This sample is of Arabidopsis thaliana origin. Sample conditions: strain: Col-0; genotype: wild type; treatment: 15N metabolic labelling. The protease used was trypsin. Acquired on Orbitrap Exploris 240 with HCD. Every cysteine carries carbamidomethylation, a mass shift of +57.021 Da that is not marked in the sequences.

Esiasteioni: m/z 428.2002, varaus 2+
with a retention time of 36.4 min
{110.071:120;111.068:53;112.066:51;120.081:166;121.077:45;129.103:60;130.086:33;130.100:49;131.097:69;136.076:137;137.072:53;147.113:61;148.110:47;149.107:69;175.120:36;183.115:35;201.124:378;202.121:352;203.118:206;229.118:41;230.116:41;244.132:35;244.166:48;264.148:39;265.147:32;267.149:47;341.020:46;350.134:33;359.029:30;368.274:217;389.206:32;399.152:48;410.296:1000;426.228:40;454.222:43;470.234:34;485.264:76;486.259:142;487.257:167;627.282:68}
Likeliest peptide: none found